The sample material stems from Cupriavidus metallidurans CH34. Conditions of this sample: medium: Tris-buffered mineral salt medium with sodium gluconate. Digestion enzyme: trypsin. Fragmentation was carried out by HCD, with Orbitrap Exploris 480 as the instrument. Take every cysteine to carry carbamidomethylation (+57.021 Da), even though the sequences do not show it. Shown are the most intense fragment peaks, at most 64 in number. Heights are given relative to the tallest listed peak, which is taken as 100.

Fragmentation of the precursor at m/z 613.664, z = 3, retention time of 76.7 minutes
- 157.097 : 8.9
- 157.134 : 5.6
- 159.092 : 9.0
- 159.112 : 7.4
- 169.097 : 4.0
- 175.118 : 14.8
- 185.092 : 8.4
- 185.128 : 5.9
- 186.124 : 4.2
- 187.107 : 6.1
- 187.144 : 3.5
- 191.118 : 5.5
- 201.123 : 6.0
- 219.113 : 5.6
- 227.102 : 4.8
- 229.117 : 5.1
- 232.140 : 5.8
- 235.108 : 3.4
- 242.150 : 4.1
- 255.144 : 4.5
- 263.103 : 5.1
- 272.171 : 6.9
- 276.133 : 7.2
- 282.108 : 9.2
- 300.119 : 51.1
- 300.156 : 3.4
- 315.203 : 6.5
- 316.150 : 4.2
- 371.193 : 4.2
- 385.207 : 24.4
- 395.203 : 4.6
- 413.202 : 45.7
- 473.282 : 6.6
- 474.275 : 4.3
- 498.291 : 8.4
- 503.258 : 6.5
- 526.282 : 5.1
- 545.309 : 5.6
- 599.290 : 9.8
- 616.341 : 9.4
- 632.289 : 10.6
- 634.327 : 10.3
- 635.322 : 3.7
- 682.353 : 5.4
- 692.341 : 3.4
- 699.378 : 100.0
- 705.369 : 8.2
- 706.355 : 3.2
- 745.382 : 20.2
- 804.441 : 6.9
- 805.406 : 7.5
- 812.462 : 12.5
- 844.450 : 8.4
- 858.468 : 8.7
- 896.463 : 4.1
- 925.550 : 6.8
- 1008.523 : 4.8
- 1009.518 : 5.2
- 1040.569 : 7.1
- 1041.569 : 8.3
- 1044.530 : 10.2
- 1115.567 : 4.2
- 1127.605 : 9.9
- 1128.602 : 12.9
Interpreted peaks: y1+ (175.118) | y2+ (272.171) | y4+ (474.275) | y5+ (545.309) | y6+ (616.341) | y7+ (745.382) | y8+ (844.450) | b2+ (186.124) | b9+ (896.463) | y2-NH3+ (255.144) | y6-NH3++ (300.156) | b2-NH3+ (169.097) | immonium W (159.092)
First choice: GKPASTPAWVVEAATTPR
Match probability: 0.99
Formula: C82H131N23O25
Calculated mass: 1837.9686 Da
Intensity explained: 16%
From protein: uroporphyrinogen-III C-methyltransferase (cysG, Q1LJJ2)
Protein positions: 189-206
Residues the ladder does not order: G1-K2, P3-W9
Probable co-eluting peptide: FAGFVAPAYQR, 2+, precursor 613.82. Ions: b2+ (219.113) | b3+ (276.133) | y5+ (634.327) | y6+ (705.369) | y7+ (804.441) | y9+ (1008.523)